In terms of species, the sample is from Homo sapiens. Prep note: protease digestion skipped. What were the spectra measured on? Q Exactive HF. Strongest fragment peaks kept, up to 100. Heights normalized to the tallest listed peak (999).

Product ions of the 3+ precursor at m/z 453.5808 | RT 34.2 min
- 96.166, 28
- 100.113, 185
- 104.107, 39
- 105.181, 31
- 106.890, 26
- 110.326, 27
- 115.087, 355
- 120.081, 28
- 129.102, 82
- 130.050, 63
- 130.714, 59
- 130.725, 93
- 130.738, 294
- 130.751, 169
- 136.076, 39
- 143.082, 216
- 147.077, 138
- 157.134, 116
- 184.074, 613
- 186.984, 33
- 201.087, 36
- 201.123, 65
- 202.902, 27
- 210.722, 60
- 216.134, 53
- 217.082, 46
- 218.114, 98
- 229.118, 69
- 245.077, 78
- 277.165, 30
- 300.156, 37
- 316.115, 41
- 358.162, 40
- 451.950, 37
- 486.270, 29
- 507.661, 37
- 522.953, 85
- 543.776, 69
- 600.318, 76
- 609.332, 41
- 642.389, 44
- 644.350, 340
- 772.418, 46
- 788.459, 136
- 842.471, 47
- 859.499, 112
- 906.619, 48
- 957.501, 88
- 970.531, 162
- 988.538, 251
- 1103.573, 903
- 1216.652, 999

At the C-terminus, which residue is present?
Glutamine, Q.

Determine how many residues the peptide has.
Length: 13 residues.

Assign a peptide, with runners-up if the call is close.
AAIDEASKKLNAQ (confidence 99%)

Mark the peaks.
a2 = 115.087 | y1-17 = 130.050 | b2 = 143.082 | y1 = 147.077 | y2-17 = 201.087 | int(ID-28) = 201.123 | int(SK) = 216.134 | int(DE-28) = 217.082 | y2 = 218.114 | int(ID) = 229.118 | int(DE) = 245.077 | int(AID) = 300.156 | int(DEA) = 316.115 | int(IDE) = 358.162 | y10-17^2+ = 543.776 | y11-17^2+ = 600.318 | y12^2+ = 644.350 | y7 = 788.459 | y8-17 = 842.471 | y8 = 859.499 | y9-18 = 970.531 | y9 = 988.538 | y10 = 1103.573 | y11 = 1216.652

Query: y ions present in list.
y1, y2, y7, y8, y9, y10, y11 and y12.